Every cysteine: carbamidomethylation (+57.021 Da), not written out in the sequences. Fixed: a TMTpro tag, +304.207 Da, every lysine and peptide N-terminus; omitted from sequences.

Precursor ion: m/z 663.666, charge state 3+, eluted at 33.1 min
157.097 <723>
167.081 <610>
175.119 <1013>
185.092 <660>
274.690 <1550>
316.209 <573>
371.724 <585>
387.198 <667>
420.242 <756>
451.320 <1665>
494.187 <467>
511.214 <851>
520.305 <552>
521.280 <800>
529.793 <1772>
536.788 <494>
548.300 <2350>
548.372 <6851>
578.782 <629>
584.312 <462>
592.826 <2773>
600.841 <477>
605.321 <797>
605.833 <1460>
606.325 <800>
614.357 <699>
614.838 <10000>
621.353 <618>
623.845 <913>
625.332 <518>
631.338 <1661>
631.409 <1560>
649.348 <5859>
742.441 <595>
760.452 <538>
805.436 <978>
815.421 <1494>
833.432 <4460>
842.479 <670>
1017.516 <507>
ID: DGATPSPSNET[Phospho]PK (0.99)
Modifications: phosphorylation on T11 | Chemical formula: C69[13C]14H136N17[15N]4O32P | Intensity explained: 59% | Cleavages seen: 7 of 12 | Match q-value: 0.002 | Protein match: Myristoylated alanine-rich C-kinase substrate (MARCKS, P29966) | Organism: Homo sapiens | Residues the ladder does not order: G2-A3, P5-S6, P7-S8, N9-T11
Identified fragments: int. PS-CO 157.097 | int. PS-H2O 167.081 | int. PS 185.092 | y2²⁺ 274.690 | y3-H3PO4²⁺ 316.209 | b1 420.242 | y1 451.320 | a3 520.305 | y7-H3PO4²⁺ 529.793 | b3 548.300 | y2 548.372 | y7²⁺ 578.782 | a4 621.353 | b4-H2O 631.338 | y3-H3PO4 631.409 | b4 649.348 | y4-H3PO4 760.452 | a6 805.436 | b6-H2O 815.421 | b6 833.432 | b8 1017.516

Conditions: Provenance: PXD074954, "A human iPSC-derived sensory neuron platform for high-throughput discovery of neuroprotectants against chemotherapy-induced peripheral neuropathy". The origin of the sample is Homo sapiens. Digestion: trypsin. The peptide ions were fragmented by HCD; the mass spectrometer was Orbitrap Ascend.